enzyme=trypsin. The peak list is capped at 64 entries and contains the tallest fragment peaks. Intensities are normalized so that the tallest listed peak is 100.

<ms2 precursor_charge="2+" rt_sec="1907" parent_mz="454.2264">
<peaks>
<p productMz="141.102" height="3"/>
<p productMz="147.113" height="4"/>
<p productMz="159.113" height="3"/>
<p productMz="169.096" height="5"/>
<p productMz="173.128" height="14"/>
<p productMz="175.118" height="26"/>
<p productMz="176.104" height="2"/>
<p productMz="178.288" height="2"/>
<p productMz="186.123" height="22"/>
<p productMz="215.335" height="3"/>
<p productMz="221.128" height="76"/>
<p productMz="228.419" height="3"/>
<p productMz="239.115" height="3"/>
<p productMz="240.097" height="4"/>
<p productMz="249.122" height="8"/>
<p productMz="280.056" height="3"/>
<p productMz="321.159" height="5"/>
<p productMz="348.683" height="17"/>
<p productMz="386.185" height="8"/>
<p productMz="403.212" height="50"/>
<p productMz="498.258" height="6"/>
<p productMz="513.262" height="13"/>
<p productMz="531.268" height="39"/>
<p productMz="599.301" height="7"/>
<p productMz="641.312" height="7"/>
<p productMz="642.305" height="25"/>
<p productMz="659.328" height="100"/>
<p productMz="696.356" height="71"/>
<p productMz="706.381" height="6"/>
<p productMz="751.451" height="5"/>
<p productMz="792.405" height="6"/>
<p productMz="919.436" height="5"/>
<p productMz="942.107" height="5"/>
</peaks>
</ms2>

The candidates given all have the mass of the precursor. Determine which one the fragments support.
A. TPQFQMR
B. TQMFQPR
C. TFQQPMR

Answer: C
A count of matched b and y ions gives 1 for A, 1 for B and 5 for C.

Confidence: confident
Identified fragments: 175.12 [y1] | 403.21 [y3] | 531.27 [y4] | 659.33 [y5] | 249.12 [b2] | 386.19 [y3-NH3] | 513.26 [y4-H2O] | 642.31 [y5-NH3] | 221.13 [a2]